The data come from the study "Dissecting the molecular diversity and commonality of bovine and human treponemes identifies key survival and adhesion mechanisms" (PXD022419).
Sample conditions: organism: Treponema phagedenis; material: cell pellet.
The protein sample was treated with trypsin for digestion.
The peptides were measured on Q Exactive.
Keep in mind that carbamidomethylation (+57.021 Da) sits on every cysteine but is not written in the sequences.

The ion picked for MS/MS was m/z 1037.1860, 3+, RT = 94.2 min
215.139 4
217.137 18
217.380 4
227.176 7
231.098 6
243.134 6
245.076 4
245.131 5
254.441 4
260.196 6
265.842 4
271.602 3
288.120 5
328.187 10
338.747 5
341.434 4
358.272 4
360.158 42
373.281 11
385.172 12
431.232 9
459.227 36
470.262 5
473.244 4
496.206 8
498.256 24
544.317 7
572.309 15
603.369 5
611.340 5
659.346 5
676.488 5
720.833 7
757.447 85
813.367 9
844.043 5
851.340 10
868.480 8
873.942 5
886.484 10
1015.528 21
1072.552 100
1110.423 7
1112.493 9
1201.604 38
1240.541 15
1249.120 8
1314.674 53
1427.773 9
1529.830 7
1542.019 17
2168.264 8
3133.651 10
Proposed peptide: MLDVISSYSDEVTELLLEGEEPSAELIK
Posterior probability: 99%
Chemical formula: C136H221N29O51S
Monoisotopic mass: 3108.5312 Da
Matched intensity: 79%
Cleavages seen: 15 of 27
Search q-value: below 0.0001
From protein: Elongation factor G (fusA, A0A0B7GWM9)
Residues: 210-237
Measured neutral mass: 3108.536 Da
Order taken from the database: M1-L2, S7-E11, V12-L15, P22-E25, I27-K28
Fragment ions:
- y10, 1072.552
- y7, 757.447
- y12, 1314.674
- b3, 360.158
- y11, 1201.604
- b4, 459.227
- internal PSAEL, 498.256
- y9, 1015.528
- a2, 217.137
- b5, 572.309
- b11, 1240.541
- internal EPSA, 385.172
- y3, 373.281
- y8, 886.484
- internal LDV, 328.187
- a4, 431.232
- y13, 1427.773
- y8-H2O, 868.480
- a5, 544.317
- internal LL, 227.176
- internal EL, 243.134
- y2, 260.196
- internal TE, 231.098
- b6, 659.346
- internal SAE, 288.120
- b2, 245.131
- internal PSAELI, 611.340
- internal EL-CO, 215.139
- internal DE, 245.076